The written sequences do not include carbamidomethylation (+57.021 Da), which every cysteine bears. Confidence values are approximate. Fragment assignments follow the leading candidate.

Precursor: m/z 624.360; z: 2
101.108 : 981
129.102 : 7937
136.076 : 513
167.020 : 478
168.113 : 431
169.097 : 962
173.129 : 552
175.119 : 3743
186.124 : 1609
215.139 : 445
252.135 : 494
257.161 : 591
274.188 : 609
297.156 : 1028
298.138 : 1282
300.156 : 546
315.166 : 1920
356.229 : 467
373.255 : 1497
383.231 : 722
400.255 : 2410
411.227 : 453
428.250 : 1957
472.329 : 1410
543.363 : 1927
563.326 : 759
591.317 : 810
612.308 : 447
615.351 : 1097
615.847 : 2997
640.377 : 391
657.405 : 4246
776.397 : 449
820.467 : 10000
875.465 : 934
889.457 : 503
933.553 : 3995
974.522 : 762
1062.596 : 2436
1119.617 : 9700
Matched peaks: 101.108: a1; 136.076: immonium Y; 168.113: b2-H2O; 169.097: b2-NH3; 175.119: y1; 186.124: b2; 257.161: y2-NH3; 274.188: y2; 297.156: b3-H2O; 298.138: b3-NH3; 300.156: int(GEI); 315.166: b3; 356.229: y3-NH3; 373.255: y3; 400.255: a4; 411.227: b4-NH3; 428.250: b4; 472.329: y4; 543.363: y5; 591.317: b5; 615.351: precursor-H2O++; 615.847: precursor-NH3++; 640.377: y6-NH3; 657.405: y6; 776.397: b7; 820.467: y7; 875.465: b8; 933.553: y8; 974.522: b9; 1062.596: y9; 1119.617: y10
Rank 1: KGEIYNAVVVR (very strong)
Modifications: none | Chemical formula: C56H94N16O16 | Calculated mass: 1246.7034 Da | Matched intensity: 83% | Bonds covered: 10 of 10 | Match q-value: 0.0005 | Source protein: Large ribosomal subunit protein uL14 (rplN, Q2SU37) | Protein positions: 54-64 | Precursor neutral mass: 1246.705 Da

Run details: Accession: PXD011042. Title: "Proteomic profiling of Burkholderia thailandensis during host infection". Species in the dataset: Homo sapiens and Burkholderia thailandensis. Protease: trypsin. Instrument for these spectra: Q Exactive.